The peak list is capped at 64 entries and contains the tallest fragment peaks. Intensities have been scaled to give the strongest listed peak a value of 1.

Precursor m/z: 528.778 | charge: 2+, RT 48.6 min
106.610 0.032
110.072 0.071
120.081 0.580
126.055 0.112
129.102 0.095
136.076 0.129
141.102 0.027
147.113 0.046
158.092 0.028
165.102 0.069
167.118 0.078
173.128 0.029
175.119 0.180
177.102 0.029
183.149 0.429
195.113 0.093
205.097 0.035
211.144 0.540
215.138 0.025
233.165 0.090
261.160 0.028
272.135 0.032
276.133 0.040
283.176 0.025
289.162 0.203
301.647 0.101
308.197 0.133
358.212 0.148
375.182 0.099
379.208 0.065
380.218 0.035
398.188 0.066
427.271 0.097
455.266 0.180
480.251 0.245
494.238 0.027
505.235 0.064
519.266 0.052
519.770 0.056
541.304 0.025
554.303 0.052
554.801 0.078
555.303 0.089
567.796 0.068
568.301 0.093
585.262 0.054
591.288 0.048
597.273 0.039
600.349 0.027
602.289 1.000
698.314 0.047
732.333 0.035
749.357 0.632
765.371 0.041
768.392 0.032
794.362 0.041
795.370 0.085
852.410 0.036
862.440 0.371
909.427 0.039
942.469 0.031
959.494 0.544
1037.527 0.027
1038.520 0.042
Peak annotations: 602.289 (y5), 749.357 (y6), 120.081 (immonium F), 959.494 (y8), 211.144 (internal-PL), 183.149 (internal-PL-CO), 862.440 (y7), 480.251 (y8^2+), 289.162 (y2), 175.119 (y1), 455.266 (b4), 358.212 (internal-PLF), 308.197 (b3), 301.647 (y5^2+), 375.182 (y6^2+), 427.271 (a4), 195.113 (b2), 233.165 (internal-LF-CO), 167.118 (a2), 505.235 (y4), 519.770 (parent-H2O^2+), 585.262 (y5-NH3), 732.333 (y6-NH3), 272.135 (y2-NH3), 768.392 (b7), 942.469 (y8-NH3), 177.102 (b2-H2O), 261.160 (internal-LF), 158.092 (y1-NH3)
Peptide: PPLFPSENR (prob. 99%)
Molecular formula: C48H73N13O14
Intensity explained: 77%
Backbone bonds with an ion: 7 of 8
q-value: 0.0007
Observed mass: 1055.541 Da
Cleavage: one end was not made by the enzyme
Order not shown by the fragments: S6-E7

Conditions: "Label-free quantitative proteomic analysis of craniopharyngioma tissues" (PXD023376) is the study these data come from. The analysed material came from Homo sapiens. Cleaved with trypsin. How were the spectra acquired? On Q Exactive Plus, using HCD.